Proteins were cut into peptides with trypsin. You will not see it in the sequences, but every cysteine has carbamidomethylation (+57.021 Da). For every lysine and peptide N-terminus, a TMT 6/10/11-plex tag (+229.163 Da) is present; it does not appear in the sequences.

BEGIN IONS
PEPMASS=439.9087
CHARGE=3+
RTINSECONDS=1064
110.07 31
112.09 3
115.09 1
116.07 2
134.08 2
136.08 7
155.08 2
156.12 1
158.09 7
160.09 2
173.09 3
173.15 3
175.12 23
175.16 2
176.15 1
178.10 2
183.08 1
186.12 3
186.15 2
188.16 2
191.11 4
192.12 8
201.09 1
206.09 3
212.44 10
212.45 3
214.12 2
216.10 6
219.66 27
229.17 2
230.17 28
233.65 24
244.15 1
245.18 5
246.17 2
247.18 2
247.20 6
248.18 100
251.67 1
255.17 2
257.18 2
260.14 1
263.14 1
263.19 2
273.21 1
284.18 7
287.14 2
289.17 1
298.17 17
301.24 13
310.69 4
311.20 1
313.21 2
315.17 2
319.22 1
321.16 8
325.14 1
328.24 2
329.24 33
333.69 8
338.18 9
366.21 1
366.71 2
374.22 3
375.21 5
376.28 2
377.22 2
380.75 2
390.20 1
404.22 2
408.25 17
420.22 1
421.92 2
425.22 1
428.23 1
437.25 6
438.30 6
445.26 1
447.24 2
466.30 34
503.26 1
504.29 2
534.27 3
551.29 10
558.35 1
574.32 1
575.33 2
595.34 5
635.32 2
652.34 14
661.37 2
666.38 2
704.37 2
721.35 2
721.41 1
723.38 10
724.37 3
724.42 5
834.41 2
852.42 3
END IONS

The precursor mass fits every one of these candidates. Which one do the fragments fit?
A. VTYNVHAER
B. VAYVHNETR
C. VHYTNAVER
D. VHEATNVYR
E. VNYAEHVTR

VHEATNVYR, labeled D.

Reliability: 0.99
Annotated peaks:
b_2	466.30
b_1	329.24
imm(H)	110.07
whole tag	230.17
b_2 2+	233.65
y_1	175.12
b_3 2+	298.17
y_5	652.34
a_1	301.24
y_4	551.29
y_6	723.38
y_2	338.18
y_2-NH3	321.16
b_4 2+	333.69
imm(Y)	136.08
y_1-NH3	158.09
y_3	437.25
a_2	438.30
int TN	216.10
b_5-H2O 2+	375.21
b_3	595.34
int NV-CO	186.12
y_7	852.42
imm(R-NH3)	112.09
y_4-NH3	534.27
int AT	173.09
b_4	666.38
int ATN	287.14
int TNV	315.17
y_5-NH3	635.32
y_7-H2O	834.41
int AT-H2O	155.08
int NV	214.12
int VY	263.14
y_3-NH3	420.22
b_3-H2O 2+	289.17
int EA	201.09
int EA-H2O	183.08